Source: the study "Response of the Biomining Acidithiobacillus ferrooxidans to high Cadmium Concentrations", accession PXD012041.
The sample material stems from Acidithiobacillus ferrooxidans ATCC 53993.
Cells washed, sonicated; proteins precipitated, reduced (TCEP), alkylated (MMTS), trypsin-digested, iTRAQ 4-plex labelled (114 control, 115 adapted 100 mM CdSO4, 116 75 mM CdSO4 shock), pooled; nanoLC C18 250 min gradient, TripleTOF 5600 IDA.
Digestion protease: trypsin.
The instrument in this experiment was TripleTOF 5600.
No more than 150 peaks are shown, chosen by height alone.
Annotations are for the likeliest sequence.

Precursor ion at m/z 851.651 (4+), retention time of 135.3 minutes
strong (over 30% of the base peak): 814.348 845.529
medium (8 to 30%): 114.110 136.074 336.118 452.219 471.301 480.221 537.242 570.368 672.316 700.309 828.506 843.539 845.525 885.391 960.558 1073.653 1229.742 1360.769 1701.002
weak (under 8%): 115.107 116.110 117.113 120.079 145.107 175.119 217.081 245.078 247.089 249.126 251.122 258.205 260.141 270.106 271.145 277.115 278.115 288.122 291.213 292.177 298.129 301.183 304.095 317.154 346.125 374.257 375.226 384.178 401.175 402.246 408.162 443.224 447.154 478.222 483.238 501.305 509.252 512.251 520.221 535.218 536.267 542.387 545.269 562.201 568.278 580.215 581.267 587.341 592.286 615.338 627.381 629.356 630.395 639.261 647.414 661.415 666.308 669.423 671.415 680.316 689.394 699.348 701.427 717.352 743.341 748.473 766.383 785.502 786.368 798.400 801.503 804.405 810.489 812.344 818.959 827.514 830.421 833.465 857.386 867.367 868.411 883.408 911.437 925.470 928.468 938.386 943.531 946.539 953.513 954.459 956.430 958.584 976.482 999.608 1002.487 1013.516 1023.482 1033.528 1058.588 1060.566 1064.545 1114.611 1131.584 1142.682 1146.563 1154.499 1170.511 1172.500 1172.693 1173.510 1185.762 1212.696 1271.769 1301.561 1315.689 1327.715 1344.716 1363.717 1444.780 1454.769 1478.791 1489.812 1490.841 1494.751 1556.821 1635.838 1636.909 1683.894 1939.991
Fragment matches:
ion	m/z
reporter	114.110
reporter	115.107
reporter	116.110
reporter	117.113
imm F	120.079
imm Y	136.074
y1	175.119
internal TD	217.081
internal DE	245.078
b1	260.141
internal YN	278.115
internal ATD	288.122
internal GDM	304.095
b2	317.154
internal YGD	336.118
internal TDE	346.125
internal MFE	408.162
a3	452.219
b3	480.221
a4	509.252
b4	537.242
y4-NH3	630.395
a5	672.316
b5	700.309
y5	748.473
b6	814.348
y13(2+)	818.959
y6-H2O	827.514
y6-NH3	828.506
y6	845.529
b7-H2O	867.367
b7	885.391
y7-NH3	943.531
b8	956.430
y7	960.558
y8	1073.653
b10-H2O	1154.499
b10	1172.500
y9	1172.693
b10 13C	1173.510
y10-NH3	1212.696
y10	1229.742
b11	1301.561
y11	1360.769
y12	1489.812
y13	1636.909
y16	1939.991
Call: (itraq4)-DGYGYNAATDEYGDMFEMGVIDPTK(itraq4)VTR (firm)
Modifications: an iTRAQ 4-plex tag on the N-terminus and an iTRAQ 4-plex tag on K25
Molecular formula: C143[13C]6H223N35[15N]2O50S2
Theoretical neutral mass: 3402.5628 Da
Matched intensity: 56%
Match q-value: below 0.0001
Taxon: Acidithiobacillus ferrooxidans
Precursor neutral mass: 3402.575 Da
Order not fixed by the main ion series: T9-D10, G13-M15, T24-T27